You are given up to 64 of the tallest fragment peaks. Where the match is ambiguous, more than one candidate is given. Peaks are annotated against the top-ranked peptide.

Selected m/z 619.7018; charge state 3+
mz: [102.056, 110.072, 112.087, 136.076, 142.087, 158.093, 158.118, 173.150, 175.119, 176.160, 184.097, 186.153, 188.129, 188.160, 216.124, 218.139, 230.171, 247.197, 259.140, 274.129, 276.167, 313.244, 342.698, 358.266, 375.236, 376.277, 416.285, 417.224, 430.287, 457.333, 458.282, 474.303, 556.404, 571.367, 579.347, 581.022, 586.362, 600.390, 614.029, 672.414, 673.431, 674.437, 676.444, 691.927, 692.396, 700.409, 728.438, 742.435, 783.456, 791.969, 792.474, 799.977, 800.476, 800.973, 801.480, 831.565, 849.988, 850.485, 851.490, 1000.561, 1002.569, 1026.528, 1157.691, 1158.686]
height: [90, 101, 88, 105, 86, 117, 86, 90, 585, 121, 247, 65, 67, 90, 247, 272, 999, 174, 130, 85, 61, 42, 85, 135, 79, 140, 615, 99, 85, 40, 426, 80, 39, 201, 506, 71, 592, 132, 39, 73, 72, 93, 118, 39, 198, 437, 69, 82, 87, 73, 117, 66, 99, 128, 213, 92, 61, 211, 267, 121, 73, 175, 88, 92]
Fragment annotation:
ion	m/z
y(1) +R	175.119
y(2) +T	276.167
y(3) +V	375.236
y(4) +V	474.303
y(5) +K[TMT6plex]	831.565
y(5) 2+	416.285
y(8) +PND	1157.691
y(8) 2+	579.347
b(1) +[TMT6plex]-K[Succinyl]	458.282
b(2) +L	571.367
b(3) +E	700.409
b(6) +PND	1026.528
b(7) 2+ +K[TMT6plex]	692.396
y(1)-NH3	158.093
y(2)-NH3	259.140
a(1)	430.287
a(3)	672.414
p-NH3 3+	614.029
int K[TMT6plex]VV	556.404
int PNDK[TMT6plex]V	783.456
E immonium	102.056
R-NH3 immonium	112.087
intact tag	230.171
y(8) isotope	1158.686
Putative IDs:
* [TMT6plex]-K[Succinyl]LEPNDK[TMT6plex]VVTR (90%)
PTMs: a TMT 6/10/11-plex tag on the N-terminus, succinylation on K1 and a TMT 6/10/11-plex tag on K7
Chemical formula: C76[13C]8H143N19[15N]2O25
Theoretical neutral mass: 1856.0773 Da
Precursor error: +3.4 ppm
Intensity explained: 51%
Protein's organism: Mus musculus
Stretches of unproven order: P4-D6

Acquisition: The sample was taken from Mus musculus. The sample: strain: C57BL/6 background; material: tibialis anterior muscle; health: mixed: healthy and Duchenne muscular dystrophy models; time: 80 weeks of age; multiplexed genotypes: wild type, mdx, mdx52 (3 mice each); fraction: IEF fraction 64. Proteins were digested with trypsin. Fragment spectra were generated by HCD and measured on Q Exactive.